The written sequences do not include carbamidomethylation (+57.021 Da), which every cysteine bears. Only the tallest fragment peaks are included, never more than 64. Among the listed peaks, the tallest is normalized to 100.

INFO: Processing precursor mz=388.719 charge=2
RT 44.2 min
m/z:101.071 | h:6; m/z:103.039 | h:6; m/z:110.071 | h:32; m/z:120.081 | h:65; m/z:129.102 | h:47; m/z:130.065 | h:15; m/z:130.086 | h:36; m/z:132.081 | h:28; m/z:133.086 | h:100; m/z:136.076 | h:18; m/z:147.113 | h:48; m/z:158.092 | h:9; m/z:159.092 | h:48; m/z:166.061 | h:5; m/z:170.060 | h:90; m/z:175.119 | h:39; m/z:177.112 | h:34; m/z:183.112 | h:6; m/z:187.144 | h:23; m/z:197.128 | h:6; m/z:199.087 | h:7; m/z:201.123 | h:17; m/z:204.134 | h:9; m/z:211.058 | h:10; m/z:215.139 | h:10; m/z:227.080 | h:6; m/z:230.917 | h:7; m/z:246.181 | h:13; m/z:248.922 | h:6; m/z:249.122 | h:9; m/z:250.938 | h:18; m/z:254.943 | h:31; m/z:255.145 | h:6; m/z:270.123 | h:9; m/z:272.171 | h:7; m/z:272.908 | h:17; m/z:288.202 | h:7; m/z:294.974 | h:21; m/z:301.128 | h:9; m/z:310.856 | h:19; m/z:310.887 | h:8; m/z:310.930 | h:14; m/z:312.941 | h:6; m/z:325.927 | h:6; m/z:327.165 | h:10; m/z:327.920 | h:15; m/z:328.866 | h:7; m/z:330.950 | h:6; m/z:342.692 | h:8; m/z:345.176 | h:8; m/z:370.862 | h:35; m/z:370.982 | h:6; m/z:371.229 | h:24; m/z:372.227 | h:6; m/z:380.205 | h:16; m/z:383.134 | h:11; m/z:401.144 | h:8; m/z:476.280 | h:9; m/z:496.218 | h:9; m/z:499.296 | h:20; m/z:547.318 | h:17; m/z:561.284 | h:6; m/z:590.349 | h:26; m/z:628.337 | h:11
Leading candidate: WGSSIVK (prob. 75%); or WGSSLVK (prob. 15%)
Matched peaks (first sequence):
- 129.102: y1-H2O
- 130.086: y1-NH3
- 147.113: y1
- 159.092: imm. W
- 215.139: y4-NH3(2+)
- 246.181: y2
- 380.205: prec-NH3(2+)
- 590.349: y6

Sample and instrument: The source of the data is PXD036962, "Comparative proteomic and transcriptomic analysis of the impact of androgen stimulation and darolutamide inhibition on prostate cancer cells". The sample under study is from Homo sapiens. The sample: strain: VCaP; material: prostate cancer cell line. Protease for the digest: trypsin. Instrument: Q Exactive Plus, HCD.